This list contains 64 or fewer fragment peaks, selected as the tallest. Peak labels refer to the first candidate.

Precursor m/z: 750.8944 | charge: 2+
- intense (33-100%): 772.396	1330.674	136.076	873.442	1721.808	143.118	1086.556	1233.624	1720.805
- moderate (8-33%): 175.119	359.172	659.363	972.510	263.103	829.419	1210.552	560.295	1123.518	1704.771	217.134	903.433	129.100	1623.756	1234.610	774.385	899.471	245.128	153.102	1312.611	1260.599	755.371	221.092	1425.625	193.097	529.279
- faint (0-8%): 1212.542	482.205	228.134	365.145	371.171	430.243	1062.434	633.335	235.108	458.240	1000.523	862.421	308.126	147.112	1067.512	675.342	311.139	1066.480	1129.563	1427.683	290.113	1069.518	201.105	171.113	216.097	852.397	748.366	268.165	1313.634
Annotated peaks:
175.119 y1
675.342 y6
772.396 y7
873.442 y8
972.510 y9
1086.556 y10
1233.624 y11
1330.674 y12
171.113 b1
268.165 b2
529.279 b4
755.371 y7-NH3
1069.518 y10-NH3
143.118 a1
217.134 int(PF-CO)
228.134 int(QV)
245.128 int(PF)
359.172 int(PFN)
458.240 int(PFNV)
Proposed sequence: (cam)-IPFNVTPGSEQVR (85%)
Formula: C66H105N19O21; Calculated monoisotopic mass: 1499.7732 Da; Share of listed intensity explained: 49%; Backbone bonds with an ion: 8 of 12; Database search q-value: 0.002; Stretches of unproven order: G8-V12

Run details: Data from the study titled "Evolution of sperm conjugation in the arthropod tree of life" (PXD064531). The sample: organism: Cuerna striata; material: spermatostyles (pooled from several males); extract: SDS-PAGE gel slice, in-gel tryptic digest; fraction: gel slice 2. Peptides were generated by digestion with trypsin. Instrument of acquisition: Orbitrap Fusion Lumos.